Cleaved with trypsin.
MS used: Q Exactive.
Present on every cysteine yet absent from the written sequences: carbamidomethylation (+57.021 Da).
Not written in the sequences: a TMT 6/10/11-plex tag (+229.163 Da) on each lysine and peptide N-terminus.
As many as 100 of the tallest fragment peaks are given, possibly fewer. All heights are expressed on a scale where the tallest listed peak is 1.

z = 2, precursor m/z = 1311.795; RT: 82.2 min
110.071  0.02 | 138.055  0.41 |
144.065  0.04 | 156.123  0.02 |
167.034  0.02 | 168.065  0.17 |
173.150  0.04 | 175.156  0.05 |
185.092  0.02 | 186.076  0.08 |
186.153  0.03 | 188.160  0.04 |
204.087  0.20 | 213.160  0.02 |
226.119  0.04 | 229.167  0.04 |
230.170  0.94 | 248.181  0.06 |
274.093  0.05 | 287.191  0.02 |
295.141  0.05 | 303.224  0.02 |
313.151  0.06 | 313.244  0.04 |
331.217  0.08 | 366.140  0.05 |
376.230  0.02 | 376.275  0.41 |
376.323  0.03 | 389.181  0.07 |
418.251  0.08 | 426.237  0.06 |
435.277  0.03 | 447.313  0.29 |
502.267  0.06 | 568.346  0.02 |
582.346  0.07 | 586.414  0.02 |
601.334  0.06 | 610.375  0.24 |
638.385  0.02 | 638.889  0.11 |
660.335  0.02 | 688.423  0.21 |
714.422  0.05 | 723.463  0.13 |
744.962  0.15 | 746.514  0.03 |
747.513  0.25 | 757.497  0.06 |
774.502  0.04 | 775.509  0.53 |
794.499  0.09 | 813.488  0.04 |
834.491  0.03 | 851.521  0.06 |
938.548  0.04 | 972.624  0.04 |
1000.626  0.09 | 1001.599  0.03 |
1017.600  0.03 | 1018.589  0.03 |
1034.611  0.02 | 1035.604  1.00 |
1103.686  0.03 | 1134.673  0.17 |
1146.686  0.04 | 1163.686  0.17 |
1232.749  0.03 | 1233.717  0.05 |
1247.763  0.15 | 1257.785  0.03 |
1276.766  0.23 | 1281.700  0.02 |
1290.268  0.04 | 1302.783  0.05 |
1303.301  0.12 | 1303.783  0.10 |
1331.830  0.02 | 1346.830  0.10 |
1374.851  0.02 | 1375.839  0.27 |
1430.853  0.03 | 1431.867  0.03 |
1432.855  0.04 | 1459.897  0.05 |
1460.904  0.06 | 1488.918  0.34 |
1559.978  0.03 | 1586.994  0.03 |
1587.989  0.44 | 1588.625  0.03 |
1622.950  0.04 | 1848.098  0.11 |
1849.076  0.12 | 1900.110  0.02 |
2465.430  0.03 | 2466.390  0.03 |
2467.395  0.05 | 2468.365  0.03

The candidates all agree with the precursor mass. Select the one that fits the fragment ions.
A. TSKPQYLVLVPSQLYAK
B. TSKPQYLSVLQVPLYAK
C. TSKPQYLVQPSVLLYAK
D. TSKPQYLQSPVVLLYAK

A (TSKPQYLVLVPSQLYAK).

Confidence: high, 99%
Peak assignments:
- 1035.604: y7
- 230.170: whole tag
- 775.509: b3
- 1587.989: b10
- 376.275: y1
- 1488.918: b9
- 447.313: y2
- 1375.839: b8
- 747.513: a3
- 610.375: y3
- 1276.766: b7
- 688.423: b8^2
- 1163.686: b6
- 1134.673: y8
- 744.962: b9^2
- 1247.763: y9
- 723.463: y4
- 1303.301: prec-NH3^2
- 1848.098: y14
- 1346.830: y10
- 794.499: b10^2
- 1000.626: b5
- 331.217: b1
- 418.251: b2
- 389.181: internal PQY
- 426.237: internal PSQL
- 851.521: y5
- 601.334: internal PQYLV
- 757.497: b3-H2O
- 502.267: internal PQYL
- 313.151: internal PSQ
- 1460.904: y11 iso1
- 1302.783: prec-H2O^2
- 714.422: internal PQYLVL
- 295.141: internal PSQ-H2O
- 1459.897: y11
- 226.119: internal PQ
- 1146.686: y16^2
- 972.624: a5
- 938.548: y6
- 834.491: y5-NH3
- 1017.600: y7-H2O
- 1018.589: y7-NH3
- 660.335: internal PSQLYA
- 1900.110: b13
- 303.224: a1
- 185.092: internal PS
- 213.160: internal LV